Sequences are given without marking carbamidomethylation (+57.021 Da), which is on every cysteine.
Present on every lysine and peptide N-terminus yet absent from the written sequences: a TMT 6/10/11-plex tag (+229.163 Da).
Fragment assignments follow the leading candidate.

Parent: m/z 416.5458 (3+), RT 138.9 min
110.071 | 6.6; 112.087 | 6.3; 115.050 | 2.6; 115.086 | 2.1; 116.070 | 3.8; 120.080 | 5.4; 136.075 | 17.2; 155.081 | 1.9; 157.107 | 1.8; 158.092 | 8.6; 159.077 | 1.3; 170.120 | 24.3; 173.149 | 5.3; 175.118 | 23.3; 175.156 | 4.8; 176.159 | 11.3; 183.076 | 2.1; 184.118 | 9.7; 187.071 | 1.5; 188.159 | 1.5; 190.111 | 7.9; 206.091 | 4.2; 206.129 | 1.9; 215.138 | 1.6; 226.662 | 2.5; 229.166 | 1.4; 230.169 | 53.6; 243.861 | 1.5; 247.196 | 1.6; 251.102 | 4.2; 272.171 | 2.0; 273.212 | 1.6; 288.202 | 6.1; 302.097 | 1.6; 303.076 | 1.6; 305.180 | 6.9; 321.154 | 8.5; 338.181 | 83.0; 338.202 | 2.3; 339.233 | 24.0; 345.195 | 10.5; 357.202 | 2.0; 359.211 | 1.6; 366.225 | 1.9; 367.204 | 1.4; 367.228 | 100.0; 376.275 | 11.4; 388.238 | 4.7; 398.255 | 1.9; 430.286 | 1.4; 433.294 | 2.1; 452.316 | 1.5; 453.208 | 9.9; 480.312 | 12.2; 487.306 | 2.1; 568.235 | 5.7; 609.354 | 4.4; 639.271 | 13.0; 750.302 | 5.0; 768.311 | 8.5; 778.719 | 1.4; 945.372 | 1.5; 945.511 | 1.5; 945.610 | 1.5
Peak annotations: y1 = 175.118, y2 = 338.181, y3 = 453.208, y4 = 568.235, y5 = 639.271, y6 = 768.311, b1 = 367.228, b1++ = 184.118, b2 = 480.312, b3 = 609.354, b3++ = 305.180, y1-H2O = 157.107, y1-NH3 = 158.092, y2-NH3 = 321.154, y6-H2O = 750.302, a1 = 339.233, a2 = 452.316, int AD-CO = 159.077, int AD = 187.071, int ADD = 302.097, imm. H = 110.071, imm. R-NH3 = 112.087, imm. Y = 136.075, whole tag = 230.169
Likeliest peptide: HIEADDYR (high, 99%)
Formula: C51[13C]4H83N14[15N]O18; Precursor mass error: +0.9 ppm; Matched intensity: 73%; From protein: Diphthamide biosynthesis protein 2 (CHLRE_08g376150v5, A0A2K3DHQ2); Protein positions: 550-557; Species: Chlamydomonas reinhardtii; Observed mass: 1246.616 Da

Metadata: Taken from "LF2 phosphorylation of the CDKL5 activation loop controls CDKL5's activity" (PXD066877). The biological material was derived from Chlamydomonas reinhardtii. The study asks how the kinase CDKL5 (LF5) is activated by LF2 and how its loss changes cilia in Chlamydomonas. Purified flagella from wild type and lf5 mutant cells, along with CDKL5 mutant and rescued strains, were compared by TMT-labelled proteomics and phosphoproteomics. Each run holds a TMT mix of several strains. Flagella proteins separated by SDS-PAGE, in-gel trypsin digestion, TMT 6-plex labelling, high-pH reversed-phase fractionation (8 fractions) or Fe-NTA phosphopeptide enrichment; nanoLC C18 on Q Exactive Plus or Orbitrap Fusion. Proteolytic enzyme: trypsin. The data were collected using HCD fragmentation.